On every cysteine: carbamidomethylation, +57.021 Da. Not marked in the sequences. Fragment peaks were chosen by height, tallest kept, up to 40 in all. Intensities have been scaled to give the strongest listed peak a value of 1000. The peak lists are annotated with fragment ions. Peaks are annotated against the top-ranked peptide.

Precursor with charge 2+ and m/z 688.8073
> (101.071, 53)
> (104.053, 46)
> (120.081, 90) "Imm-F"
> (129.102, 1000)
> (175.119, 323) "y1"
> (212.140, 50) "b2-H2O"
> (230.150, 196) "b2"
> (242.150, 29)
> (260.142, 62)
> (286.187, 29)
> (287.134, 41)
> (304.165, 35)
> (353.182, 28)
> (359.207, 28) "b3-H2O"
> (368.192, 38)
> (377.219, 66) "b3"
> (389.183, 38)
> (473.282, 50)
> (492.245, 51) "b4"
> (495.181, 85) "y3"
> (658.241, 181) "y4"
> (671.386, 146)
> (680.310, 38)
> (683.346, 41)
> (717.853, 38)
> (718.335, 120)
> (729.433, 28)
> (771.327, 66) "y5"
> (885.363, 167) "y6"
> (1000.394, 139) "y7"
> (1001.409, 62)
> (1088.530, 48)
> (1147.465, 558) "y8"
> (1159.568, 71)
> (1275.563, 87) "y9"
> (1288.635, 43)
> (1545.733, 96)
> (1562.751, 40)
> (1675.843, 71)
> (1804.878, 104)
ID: TKFDNLYCCR
Reliability: almost certain, 99%
Modified residues: only the fixed ones
Elemental formula: C58H89N17O18S2
Error: -0.9 ppm
Bonds covered: 8 of 9
Protein match: Adenosylhomocysteinase (NEMVEDRAFT_v1g192745, A7SRK8)
Location: 234-243
Species: Nematostella vectensis
Precursor neutral mass: 1375.600 Da
Residues the ladder does not order: none

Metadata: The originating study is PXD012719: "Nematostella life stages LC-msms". Sample organism: Nematostella vectensis. Cleaved with trypsin. Measurements were performed with Q Exactive as the instrument. Multiply charged fragments may be listed at their singly charged m/z, since the data were charge-deconvoluted.